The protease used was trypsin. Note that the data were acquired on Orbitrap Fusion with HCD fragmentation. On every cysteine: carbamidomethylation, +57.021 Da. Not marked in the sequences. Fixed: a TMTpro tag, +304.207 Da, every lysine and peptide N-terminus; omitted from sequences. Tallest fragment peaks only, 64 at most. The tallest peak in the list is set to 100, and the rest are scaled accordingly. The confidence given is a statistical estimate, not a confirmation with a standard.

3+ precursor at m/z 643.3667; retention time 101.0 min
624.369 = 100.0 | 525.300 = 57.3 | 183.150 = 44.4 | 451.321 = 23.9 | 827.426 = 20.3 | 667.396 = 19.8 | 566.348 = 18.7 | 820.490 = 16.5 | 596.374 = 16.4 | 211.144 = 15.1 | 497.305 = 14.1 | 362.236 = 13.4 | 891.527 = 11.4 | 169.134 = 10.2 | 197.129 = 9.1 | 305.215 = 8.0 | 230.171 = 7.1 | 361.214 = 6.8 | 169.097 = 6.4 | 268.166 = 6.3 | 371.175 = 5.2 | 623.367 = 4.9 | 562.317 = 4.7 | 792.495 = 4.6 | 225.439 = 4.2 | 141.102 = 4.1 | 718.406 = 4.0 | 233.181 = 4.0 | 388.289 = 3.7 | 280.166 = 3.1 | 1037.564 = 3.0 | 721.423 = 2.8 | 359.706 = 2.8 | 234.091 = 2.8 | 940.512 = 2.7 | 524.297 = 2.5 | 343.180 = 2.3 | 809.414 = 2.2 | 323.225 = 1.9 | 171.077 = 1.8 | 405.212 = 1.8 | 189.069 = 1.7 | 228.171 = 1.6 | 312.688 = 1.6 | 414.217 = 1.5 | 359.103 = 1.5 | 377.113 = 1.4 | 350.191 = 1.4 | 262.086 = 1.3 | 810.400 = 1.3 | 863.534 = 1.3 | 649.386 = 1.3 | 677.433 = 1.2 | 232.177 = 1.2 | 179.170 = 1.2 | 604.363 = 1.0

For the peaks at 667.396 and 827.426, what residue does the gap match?
It works out to 160.030, which fits cysteine (C) with carbamidomethylation (residue mass 160.031).

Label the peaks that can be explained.
y1 +K	451.321
y2 +D	566.348
y3 +T	667.396
y4 +C	827.426
y4++	414.217
y5 +I	940.512
y6 +P	1037.564
b1 +G	362.236
b2 +Y	525.300
b3 +V	624.369
b4 +P	721.423
b5 +V	820.490
b6 +A	891.527
y3-H2O	649.386
y4-H2O	809.414
y4-NH3	810.400
y4-H2O++	405.212
a2	497.305
a3	596.374
a5	792.495
a6	863.534
int. AP-CO	141.102
int. AP	169.097
int. VP-CO	169.134
int. PI-CO	183.150
int. VP	197.129
int. PI	211.144
int. CT-CO	234.091
int. CT	262.086
int. PVA	268.166
int. CTD-H2O	359.103
int. PIC	371.175
int. CTD	377.113
whole tag	305.215

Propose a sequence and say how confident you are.
GYVPVAPICTDK (0.99)

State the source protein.
Putative protein-lysine deacylase ABHD14B (Abhd14b, Q6DGG1), residues 130 to 141; number of other genes with the same peptide: 1.

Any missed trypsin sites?
There are none.